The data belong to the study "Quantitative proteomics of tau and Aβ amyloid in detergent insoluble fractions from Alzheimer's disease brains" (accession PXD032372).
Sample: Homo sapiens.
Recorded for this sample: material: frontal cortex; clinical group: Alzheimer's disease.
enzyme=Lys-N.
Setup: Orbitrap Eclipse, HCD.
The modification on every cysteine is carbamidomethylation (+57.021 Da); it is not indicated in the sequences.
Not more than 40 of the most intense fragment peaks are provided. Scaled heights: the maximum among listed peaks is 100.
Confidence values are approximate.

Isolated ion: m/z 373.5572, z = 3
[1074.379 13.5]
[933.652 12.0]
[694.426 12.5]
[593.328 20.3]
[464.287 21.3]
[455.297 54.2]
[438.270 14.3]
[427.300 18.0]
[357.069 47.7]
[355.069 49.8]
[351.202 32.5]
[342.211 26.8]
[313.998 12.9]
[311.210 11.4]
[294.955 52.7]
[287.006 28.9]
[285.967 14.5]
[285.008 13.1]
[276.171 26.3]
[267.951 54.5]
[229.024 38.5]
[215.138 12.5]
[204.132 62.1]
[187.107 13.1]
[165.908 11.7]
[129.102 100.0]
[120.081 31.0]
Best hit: KVNLAELFKG (confidence 0.99)
PTMs: none
Theoretical neutral mass: 1117.6495 Da
Mass error: +0.2 ppm
Matched intensity: 36%
Backbone bonds with an ion: 6 of 9
From protein: Peroxiredoxin-5, mitochondrial (PRDX5, P30044)
Taxon: Homo sapiens
Measured neutral mass: 1117.650 Da
Explained peaks: immonium F 120.081, y2-NH3 187.107, y2 204.132, b3 342.211, y3 351.202, a4 427.300, b4-NH3 438.270, b4 455.297, y4 464.287, y5 593.328